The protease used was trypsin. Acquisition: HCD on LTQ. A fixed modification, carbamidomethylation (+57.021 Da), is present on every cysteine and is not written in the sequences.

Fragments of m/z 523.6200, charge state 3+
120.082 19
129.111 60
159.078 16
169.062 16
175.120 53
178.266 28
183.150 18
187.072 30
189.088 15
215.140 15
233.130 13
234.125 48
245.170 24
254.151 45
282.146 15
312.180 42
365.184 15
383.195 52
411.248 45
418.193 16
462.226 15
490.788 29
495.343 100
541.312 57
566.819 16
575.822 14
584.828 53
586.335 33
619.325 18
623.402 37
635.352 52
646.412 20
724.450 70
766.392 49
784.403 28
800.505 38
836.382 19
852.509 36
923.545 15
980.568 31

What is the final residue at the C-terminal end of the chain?
Arginine, R.

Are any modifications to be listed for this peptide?
None.

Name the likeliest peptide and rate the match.
EGITSTGAQTVLVHR
ID confidence: secure, 99%
Not ruled out: none in contention

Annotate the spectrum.
m/z 175.12: y1
m/z 312.18: y2
m/z 411.25: y3
m/z 623.40: y5
m/z 724.45: y6
m/z 852.51: y7
m/z 923.55: y8
m/z 980.57: y9
m/z 490.79: y9++
m/z 541.31: y10++
m/z 584.83: y11++
m/z 635.35: y12++
m/z 187.07: b2
m/z 575.82: y11-H2O++
m/z 169.06: b2-H2O
m/z 282.15: b3-H2O
m/z 383.20: b4-H2O
m/z 159.08: a2
m/z 189.09: internal TS
m/z 215.14: internal IT